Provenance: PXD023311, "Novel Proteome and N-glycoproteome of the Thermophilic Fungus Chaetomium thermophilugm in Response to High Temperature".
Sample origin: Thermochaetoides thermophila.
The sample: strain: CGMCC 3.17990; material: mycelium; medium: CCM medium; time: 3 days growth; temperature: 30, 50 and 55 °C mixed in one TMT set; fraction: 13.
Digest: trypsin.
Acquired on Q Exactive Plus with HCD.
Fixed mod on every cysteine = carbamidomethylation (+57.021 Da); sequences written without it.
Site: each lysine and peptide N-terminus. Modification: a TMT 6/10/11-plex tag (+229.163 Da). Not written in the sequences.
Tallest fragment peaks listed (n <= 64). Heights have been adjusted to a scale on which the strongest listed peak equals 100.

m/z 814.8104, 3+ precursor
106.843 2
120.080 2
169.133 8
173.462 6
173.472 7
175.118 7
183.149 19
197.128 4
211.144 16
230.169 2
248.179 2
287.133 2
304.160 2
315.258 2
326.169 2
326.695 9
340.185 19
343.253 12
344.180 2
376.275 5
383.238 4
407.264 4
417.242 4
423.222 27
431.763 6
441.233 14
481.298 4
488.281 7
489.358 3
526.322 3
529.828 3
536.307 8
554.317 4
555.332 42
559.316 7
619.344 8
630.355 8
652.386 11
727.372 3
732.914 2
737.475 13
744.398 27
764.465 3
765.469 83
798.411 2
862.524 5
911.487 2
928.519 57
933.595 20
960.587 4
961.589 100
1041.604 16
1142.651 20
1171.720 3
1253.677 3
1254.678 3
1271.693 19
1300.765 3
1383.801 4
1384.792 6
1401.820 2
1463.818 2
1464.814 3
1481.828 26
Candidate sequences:
#1 LPDPLPVPIETLIANAAALER 99%
Molecular formula: C109[13C]4H189N26[15N]O32 | Theoretical neutral mass: 2441.4097 Da | Precursor error: -0.1 ppm | Order not shown by the fragments: P2-D3, P8-I9, I13-A14
Fragment assignments: 169.133 [internal-PV-CO]; 175.118 [y1]; 183.149 [internal-PL-CO]; 197.128 [internal-PV]; 211.144 [internal-PL]; 230.169 [whole tag]; 287.133 [y2-NH3]; 304.160 [y2]; 315.258 [a1]; 326.169 [internal-DPL]; 340.185 [internal-PIE]; 343.253 [b1]; 344.180 [internal-IET]; 407.264 [internal-PLPV]; 417.242 [y3]; 423.222 [internal-PDPL]; 441.233 [internal-PIET]; 488.281 [y4]; 536.307 [internal-PVPIE]; 554.317 [internal-PIETL]; 555.332 [b3]; 559.316 [y5]; 619.344 [internal-PDPLPV]; 630.355 [y6]; 652.386 [b4]; 727.372 [y7-NH3]; 737.475 [a5]; 744.398 [y7]; 765.469 [b5]; 798.411 [y8-NH3]; 862.524 [b6]; 911.487 [y9-NH3]; 928.519 [y9]; 933.595 [a7]; 961.589 [b7]; 1041.604 [y10]; 1142.651 [y11]; 1171.720 [b9]; 1253.677 [y12-H2O]; 1254.678 [y12-H2O iso1]; 1271.693 [y12]; 1300.765 [b10]; 1383.801 [b11-H2O]; 1384.792 [b11-H2O iso1]; 1401.820 [b11]; 1463.818 [y14-H2O]; 1464.814 [y14-NH3]; 1481.828 [y14]